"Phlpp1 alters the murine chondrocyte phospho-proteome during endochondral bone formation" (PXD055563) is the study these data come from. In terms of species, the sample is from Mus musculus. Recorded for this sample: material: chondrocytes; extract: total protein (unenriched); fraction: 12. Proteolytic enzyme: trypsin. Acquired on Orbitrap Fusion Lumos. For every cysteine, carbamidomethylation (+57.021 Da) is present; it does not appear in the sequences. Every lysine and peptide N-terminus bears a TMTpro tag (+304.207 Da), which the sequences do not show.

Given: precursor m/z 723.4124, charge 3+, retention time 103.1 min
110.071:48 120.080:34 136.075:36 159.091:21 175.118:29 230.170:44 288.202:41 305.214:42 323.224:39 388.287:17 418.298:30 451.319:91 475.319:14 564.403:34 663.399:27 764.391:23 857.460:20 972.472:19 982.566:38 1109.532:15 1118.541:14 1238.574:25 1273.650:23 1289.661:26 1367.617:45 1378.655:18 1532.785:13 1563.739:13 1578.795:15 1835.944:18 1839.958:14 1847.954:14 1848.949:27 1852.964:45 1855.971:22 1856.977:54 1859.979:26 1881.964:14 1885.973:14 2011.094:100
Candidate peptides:
- YANETVNPYLIIK with a sodium ion in place of a proton (+21.982 Da) (unlocalised) (40%)
Peaks accounted for: immonium Y 136.08, whole tag 305.21, y1+ 451.32, y2+ 564.40, b7+ 1118.54, b9+ 1378.66